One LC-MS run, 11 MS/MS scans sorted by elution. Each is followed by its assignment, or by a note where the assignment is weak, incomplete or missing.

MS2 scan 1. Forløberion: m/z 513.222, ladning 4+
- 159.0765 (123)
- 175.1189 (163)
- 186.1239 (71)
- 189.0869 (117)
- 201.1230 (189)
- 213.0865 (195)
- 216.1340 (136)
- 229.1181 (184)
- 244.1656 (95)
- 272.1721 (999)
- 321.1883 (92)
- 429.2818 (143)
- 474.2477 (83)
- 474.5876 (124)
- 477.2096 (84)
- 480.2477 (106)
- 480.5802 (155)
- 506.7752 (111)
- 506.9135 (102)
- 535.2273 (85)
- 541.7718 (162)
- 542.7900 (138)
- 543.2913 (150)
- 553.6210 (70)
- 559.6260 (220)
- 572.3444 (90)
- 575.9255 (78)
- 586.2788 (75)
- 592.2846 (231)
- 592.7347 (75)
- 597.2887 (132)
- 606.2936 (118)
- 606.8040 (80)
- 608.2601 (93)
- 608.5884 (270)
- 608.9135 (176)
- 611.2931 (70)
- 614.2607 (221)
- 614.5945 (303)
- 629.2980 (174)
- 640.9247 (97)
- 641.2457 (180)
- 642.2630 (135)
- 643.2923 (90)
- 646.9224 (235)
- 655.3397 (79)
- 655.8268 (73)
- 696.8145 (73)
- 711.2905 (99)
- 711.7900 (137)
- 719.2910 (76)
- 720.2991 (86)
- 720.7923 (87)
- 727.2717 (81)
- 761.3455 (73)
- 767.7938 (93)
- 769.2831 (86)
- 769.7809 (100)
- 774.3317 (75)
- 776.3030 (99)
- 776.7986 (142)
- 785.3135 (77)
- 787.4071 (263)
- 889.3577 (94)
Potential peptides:
1) S[+79.9663]NSQENVEASHPSQDGKR (0.50)
2) SNS[+79.9663]QENVEASHPSQDGKR (0.35)
Ions assigned (top candidate): y1 at 175.1189 | y7 at 787.4071 | y10^2 at 541.7718 | y11^2 at 606.2936 | y12^2 at 655.8268 | y11-18^2 at 597.2887

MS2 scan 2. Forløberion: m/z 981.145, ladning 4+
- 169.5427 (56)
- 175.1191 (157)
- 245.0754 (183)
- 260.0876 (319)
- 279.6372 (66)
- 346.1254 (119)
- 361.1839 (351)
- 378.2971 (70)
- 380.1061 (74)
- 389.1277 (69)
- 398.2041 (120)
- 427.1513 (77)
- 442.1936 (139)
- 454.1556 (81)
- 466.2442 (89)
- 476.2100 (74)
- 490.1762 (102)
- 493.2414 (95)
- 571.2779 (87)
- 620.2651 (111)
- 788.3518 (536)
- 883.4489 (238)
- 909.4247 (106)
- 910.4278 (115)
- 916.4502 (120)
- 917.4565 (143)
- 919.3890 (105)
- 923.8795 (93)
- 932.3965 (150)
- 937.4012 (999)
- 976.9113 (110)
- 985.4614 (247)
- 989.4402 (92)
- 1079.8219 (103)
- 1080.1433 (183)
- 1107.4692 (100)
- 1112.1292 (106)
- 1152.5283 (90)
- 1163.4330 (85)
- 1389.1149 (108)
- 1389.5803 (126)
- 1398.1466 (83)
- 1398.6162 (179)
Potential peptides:
1) SGDETPGS[+79.9663]EAPGDKAVEEQGDDQDSEKS[+79.9663]KPAGSDGER (0.55)
2) SGDETPGSEAPGDKAVEEQGDDQDS[+79.9663]EKS[+79.9663]KPAGSDGER (0.20)
3) SGDET[+79.9663]PGSEAPGDKAVEEQGDDQDSEKS[+79.9663]KPAGSDGER (0.05)
Ions assigned (top candidate): y1 at 175.1191 | y3 at 361.1839 | y4 at 476.2100 | y6 at 620.2651 | y8 at 788.3518 | y9 at 916.4502 | b3 at 260.0876 | b4 at 389.1277 | b5 at 490.1762 | y10-98 at 985.4614 | y10-98^2 at 493.2414 | int(DET) at 346.1254 | int(PGDK) at 398.2041

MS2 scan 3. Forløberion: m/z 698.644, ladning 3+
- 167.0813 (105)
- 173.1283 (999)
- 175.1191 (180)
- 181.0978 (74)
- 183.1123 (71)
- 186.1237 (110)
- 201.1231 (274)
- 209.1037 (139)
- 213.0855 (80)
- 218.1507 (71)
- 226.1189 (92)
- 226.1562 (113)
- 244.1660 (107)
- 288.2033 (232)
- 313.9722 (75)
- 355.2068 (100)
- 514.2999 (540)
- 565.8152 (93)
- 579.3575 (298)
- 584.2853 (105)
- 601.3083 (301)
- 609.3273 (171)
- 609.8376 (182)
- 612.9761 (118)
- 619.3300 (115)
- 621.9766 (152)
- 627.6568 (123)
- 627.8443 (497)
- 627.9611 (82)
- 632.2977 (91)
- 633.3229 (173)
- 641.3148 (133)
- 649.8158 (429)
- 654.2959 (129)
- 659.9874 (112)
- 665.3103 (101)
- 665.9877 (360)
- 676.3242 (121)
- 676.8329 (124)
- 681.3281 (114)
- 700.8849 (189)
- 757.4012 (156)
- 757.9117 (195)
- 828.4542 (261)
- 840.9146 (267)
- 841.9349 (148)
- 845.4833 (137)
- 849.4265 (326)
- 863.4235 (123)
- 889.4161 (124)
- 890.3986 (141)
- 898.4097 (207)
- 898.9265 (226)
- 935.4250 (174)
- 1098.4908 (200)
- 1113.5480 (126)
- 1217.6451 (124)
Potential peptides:
1) TVS[+79.9663]DNS[+79.9663]LSSSKEGKPELR (0.85)
Ions assigned: y1 at 175.1191 | y2 at 288.2033 | y4 at 514.2999 | y7 at 828.4542 | y10^2 at 565.8152 | y11 at 1217.6451 | y11^2 at 609.3273 | b2 at 201.1231 | y14-98^2 at 757.4012 | y16-98^2 at 898.4097 | b2-18 at 183.1123 | a2 at 173.1283 | precursor-98^3 at 665.9877

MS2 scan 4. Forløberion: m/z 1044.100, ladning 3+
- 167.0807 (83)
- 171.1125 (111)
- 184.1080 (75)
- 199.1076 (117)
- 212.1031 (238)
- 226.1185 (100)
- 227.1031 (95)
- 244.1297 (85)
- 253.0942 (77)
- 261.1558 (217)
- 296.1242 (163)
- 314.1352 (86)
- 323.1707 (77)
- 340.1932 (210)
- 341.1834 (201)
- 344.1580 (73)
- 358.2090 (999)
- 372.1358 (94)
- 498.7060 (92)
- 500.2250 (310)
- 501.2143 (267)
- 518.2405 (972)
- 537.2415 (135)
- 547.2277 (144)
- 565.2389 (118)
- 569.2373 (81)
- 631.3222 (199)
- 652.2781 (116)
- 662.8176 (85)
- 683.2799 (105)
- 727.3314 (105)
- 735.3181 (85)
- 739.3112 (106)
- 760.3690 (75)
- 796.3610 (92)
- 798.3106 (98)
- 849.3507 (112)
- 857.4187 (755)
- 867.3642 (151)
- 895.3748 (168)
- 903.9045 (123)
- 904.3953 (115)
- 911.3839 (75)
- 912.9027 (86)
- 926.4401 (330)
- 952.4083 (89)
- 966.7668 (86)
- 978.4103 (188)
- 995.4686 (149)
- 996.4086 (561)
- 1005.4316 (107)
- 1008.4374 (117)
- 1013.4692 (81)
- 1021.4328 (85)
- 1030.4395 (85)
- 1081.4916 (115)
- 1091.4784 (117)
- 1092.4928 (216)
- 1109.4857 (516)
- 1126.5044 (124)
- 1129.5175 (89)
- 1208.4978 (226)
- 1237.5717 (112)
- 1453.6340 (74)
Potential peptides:
1) TPDGGHSSQEIKSETSS[+79.9663]NPSS[+79.9663]PEIC[+57.0215]PNK (0.55)
2) TPDGGHSSQEIKSETS[+79.9663]SNPSS[+79.9663]PEIC[+57.0215]PNK (0.25)
3) TPDGGHSSQEIKSET[+79.9663]SSNPSS[+79.9663]PEIC[+57.0215]PNK (0.10)
Ions assigned (top candidate): y2 at 261.1558 | y3 at 358.2090 | y4 at 518.2405 | y5 at 631.3222 | y6 at 760.3690 | y7 at 857.4187 | y10 at 1208.4978 | b2 at 199.1076 | b3 at 314.1352 | b6 at 565.2389 | b7 at 652.2781 | b8 at 739.3112 | b9 at 867.3642 | b10 at 996.4086 | b10^2 at 498.7060 | b11 at 1109.4857 | b12 at 1237.5717 | b13^2 at 662.8176 | b14 at 1453.6340 | b14^2 at 727.3314 | y2-17 at 244.1297 | y3-17 at 341.1834 | y4-17 at 501.2143 | y8-98 at 926.4401 | y9-98 at 1013.4692 | b3-18 at 296.1242 | b6-18 at 547.2277 | b9-18 at 849.3507 | b11-18 at 1091.4784 | b18-98^2 at 912.9027 | a2 at 171.1125 | a6 at 537.2415 | a11 at 1081.4916 | int(NP-28) at 184.1080 | int(NP) at 212.1031 | int(PE) at 227.1031 | int(C[+57.0215]PN) at 372.1358

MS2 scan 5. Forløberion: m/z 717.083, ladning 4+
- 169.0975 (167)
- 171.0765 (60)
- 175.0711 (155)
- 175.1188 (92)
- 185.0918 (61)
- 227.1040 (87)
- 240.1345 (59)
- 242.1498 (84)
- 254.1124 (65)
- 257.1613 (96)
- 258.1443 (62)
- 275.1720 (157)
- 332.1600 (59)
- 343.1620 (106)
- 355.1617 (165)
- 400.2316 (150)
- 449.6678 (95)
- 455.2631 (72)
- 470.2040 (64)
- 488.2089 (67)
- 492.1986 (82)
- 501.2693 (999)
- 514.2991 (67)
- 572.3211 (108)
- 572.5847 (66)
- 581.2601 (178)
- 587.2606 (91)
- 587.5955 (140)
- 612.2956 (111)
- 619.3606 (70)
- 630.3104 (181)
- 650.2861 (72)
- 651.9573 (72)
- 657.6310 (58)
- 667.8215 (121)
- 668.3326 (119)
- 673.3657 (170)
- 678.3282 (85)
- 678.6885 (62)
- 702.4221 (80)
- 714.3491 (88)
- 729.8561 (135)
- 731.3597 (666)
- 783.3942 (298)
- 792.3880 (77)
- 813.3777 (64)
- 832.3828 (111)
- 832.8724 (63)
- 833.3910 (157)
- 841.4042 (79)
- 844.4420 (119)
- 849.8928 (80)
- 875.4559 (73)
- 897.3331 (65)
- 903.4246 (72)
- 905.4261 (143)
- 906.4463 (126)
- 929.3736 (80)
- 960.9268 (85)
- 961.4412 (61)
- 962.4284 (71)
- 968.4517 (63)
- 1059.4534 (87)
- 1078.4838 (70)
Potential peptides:
1) VKSGT[+79.9663]PPRPGSVTNMQADEC[+57.0215]TATPQR (0.50)
2) VKS[+79.9663]GTPPRPGSVTNMQADEC[+57.0215]TATPQR (0.20)
3) VKSGTPPRPGS[+79.9663]VTNMQADEC[+57.0215]TATPQR (0.10)
4) VKSGTPPRPGSVT[+79.9663]NMQADEC[+57.0215]TATPQR (0.05)
Ions assigned (top candidate): y1 at 175.1188 | y3 at 400.2316 | y4 at 501.2693 | y5 at 572.3211 | y6 at 673.3657 | y7 at 833.3910 | y8 at 962.4284 | b6 at 650.2861 | b14^2 at 729.8561 | y9-18 at 1059.4534 | b5-98 at 455.2631

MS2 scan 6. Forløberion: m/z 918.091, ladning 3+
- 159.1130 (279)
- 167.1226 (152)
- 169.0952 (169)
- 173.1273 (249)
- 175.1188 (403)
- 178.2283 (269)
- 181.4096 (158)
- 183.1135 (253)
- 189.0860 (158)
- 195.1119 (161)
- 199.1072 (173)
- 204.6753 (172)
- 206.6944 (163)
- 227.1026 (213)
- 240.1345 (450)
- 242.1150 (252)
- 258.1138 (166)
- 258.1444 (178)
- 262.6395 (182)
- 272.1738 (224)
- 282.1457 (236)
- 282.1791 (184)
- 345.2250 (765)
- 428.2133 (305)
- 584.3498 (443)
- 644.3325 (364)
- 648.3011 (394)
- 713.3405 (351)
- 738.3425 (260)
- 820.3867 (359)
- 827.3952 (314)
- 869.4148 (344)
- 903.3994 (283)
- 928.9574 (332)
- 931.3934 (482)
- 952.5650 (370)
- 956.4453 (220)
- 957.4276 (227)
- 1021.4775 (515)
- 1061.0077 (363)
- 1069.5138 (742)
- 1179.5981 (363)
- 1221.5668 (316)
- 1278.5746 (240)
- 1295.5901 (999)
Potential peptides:
1) ISHTS[+79.9663]PDIPLSTQPGGQENC[+57.0215]AHAVR (0.50)
2) IS[+79.9663]HTSPDIPLSTQPGGQENC[+57.0215]AHAVR (0.20)
3) ISHTSPDIPLS[+79.9663]TQPGGQENC[+57.0215]AHAVR (0.10)
4) ISHT[+79.9663]SPDIPLSTQPGGQENC[+57.0215]AHAVR (0.05)
Ions assigned (top candidate): y1 at 175.1188 | y3 at 345.2250 | y7 at 827.3952 | y8 at 956.4453 | y12 at 1295.5901 | y12^2 at 648.3011 | b8 at 931.3934 | y12-17 at 1278.5746 | b2-18 at 183.1135 | a2 at 173.1273 | a8 at 903.3994

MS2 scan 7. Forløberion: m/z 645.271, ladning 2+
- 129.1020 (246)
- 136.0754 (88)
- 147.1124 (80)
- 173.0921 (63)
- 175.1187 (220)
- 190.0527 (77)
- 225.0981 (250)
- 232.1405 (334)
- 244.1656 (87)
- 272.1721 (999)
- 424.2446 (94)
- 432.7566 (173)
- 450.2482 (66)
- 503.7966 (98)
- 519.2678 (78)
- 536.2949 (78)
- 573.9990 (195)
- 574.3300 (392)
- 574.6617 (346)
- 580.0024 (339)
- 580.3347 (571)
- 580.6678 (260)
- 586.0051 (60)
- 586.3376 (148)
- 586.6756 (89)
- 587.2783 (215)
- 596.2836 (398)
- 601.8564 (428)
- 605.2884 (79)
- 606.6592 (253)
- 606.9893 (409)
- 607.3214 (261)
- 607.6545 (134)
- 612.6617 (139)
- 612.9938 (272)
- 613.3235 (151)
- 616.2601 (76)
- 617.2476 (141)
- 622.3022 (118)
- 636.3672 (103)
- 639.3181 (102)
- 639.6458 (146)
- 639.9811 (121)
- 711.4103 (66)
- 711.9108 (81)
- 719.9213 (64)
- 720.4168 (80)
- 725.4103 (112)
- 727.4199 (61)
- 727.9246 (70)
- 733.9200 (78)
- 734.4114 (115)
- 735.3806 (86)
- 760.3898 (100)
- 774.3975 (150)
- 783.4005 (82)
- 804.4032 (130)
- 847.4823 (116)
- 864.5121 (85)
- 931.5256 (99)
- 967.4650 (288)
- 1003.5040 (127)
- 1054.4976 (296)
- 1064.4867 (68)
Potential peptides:
1) HSYS[+79.9663]LGFADGR (0.99)
Ions assigned: y1 at 175.1187 | y2 at 232.1405 | y6 at 622.3022 | y7 at 735.3806 | b2 at 225.0981 | y8-98 at 804.4032 | y9-98 at 967.4650 | y10-98 at 1054.4976 | precursor-98^2 at 596.2836 | immonium Y at 136.0754

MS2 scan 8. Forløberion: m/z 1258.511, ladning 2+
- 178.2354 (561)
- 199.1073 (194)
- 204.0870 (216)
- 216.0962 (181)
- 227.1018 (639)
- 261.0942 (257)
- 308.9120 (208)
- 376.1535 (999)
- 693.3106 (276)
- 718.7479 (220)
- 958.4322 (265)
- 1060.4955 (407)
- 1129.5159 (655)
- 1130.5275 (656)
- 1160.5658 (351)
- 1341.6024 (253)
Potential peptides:
1) TNFHQRFES[+79.9663]PDSQASAEQPEM (0.85)
Ions assigned: y3 at 376.1535 | b2 at 216.0962 | b8 at 1060.4955 | y2-18 at 261.0942 | b9-98 at 1129.5159 | b11-98 at 1341.6024 | int(PE-28) at 199.1073 | int(PE) at 227.1018 | b9-98 iso1 at 1130.5275

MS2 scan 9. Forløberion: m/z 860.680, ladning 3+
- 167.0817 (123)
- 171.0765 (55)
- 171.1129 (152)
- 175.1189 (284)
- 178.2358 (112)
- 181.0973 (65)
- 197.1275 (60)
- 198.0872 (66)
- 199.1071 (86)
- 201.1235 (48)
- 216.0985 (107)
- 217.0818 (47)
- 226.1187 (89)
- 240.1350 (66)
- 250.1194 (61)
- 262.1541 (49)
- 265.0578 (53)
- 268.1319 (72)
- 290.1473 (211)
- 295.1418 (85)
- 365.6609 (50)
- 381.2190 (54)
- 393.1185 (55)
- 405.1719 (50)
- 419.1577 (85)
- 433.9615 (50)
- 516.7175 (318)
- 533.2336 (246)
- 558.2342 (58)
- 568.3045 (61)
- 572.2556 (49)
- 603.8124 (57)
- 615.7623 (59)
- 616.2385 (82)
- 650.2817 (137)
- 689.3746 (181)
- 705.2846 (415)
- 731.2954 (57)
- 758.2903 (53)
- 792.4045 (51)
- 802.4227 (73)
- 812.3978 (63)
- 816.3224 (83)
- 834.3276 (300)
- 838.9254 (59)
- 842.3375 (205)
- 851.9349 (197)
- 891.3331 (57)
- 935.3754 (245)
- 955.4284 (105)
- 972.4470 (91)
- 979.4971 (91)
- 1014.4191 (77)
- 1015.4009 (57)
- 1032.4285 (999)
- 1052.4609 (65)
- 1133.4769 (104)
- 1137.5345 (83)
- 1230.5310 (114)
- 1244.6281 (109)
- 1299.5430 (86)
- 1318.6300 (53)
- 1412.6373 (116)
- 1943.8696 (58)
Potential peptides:
1) QSYGES[+79.9663]PQLLS[+79.9663]PTPTEGDQDDR (0.99)
Ions assigned: y1 at 175.1189 | y2 at 290.1473 | y3 at 405.1719 | y4 at 533.2336 | y6 at 705.2846 | y7 at 834.3276 | y8 at 935.3754 | y9 at 1032.4285 | y9^2 at 516.7175 | y10 at 1133.4769 | y11 at 1230.5310 | y11^2 at 615.7623 | b2 at 216.0985 | y7-18 at 816.3224 | y9-18 at 1014.4191 | y9-17 at 1015.4009 | y10-18^2 at 558.2342 | y12-98 at 1299.5430 | y12-98^2 at 650.2817 | y13-98 at 1412.6373 | y19-98^2 at 1052.4609 | b2-18 at 198.0872 | b4-17 at 419.1577 | b7-98 at 731.2954 | b9-98 at 972.4470 | int(PT-28) at 171.1129 | int(PT-18) at 181.0973 | int(PT) at 199.1071 | int(PQ) at 226.1187 | int(S[+79.9663]P) at 265.0578 | int(S[+79.9663]PQ) at 393.1185

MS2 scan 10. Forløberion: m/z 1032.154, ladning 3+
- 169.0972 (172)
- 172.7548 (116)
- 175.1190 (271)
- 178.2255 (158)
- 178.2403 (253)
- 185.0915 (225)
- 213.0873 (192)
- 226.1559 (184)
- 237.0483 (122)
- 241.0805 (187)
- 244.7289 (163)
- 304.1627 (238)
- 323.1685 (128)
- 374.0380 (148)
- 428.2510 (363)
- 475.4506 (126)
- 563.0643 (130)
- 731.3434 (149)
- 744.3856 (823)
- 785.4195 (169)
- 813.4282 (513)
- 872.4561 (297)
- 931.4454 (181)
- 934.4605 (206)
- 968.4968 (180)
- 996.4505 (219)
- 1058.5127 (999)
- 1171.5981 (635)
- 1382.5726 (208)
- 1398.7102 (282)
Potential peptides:
1) KPSLC[+57.0215]QVPSTS[+79.9663]STDGAGGLLGEQPLTEER (0.20)
2) KPSLC[+57.0215]QVPSTSS[+79.9663]TDGAGGLLGEQPLTEER (0.20)
3) KPSLC[+57.0215]QVPS[+79.9663]TSSTDGAGGLLGEQPLTEER (0.20)
4) KPSLC[+57.0215]QVPSTSST[+79.9663]DGAGGLLGEQPLTEER (0.10)
Ions assigned (top candidate): y1 at 175.1190 | y2 at 304.1627 | y6 at 744.3856 | y7 at 872.4561 | y9 at 1058.5127 | y10 at 1171.5981 | y13 at 1398.7102 | b2 at 226.1559 | b7 at 813.4282 | int(PS) at 185.0915

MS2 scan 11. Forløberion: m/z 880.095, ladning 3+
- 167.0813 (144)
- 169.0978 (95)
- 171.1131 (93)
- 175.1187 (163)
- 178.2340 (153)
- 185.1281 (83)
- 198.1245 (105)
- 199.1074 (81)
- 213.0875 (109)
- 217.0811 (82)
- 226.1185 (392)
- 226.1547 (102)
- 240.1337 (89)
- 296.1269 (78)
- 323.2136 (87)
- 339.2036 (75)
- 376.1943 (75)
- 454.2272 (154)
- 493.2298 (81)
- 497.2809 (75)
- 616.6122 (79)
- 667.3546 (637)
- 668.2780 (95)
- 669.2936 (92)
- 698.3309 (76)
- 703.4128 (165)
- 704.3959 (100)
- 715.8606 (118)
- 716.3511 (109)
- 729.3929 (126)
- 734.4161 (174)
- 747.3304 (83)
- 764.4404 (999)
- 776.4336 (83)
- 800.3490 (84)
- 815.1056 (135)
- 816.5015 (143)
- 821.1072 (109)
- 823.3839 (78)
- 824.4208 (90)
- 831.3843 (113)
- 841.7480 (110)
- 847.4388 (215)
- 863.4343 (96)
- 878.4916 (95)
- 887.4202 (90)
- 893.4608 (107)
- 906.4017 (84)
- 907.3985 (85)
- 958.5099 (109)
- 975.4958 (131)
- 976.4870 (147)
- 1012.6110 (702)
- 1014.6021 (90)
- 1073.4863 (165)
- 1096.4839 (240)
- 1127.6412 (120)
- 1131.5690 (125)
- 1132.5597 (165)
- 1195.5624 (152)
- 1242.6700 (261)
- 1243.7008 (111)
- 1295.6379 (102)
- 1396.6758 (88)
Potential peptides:
1) APTTRGT[+79.9663]PQT[+79.9663]PKDDPVLTLLSNR (0.55)
2) APT[+79.9663]TRGTPQT[+79.9663]PKDDPVLTLLSNR (0.15)
3) APTT[+79.9663]RGTPQT[+79.9663]PKDDPVLTLLSNR (0.15)
Ions assigned (top candidate): y1 at 175.1187 | y3 at 376.1943 | y6 at 703.4128 | y7 at 816.5015 | y9 at 1012.6110 | y10 at 1127.6412 | y11 at 1242.6700 | y13^2 at 734.4161 | b2 at 169.0978 | b7-98 at 667.3546 | b7-18 at 747.3304 | b10-98 at 1073.4863 | precursor-98^3 at 847.4388

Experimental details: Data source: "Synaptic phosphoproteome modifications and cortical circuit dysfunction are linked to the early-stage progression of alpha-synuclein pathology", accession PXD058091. Source species: Mus musculus. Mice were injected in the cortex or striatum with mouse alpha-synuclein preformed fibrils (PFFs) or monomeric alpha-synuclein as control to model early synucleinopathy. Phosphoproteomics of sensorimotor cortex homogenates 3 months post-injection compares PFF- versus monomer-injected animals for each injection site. The sample: strain: C57; material: sensorimotor cortex homogenate; treatment: monomeric alpha-synuclein (control); time: 3 months post-injection; extract: phosphopeptide enrichment (PolyMAC). Digestion enzyme: trypsin. Acquired on Orbitrap Fusion Lumos with HCD.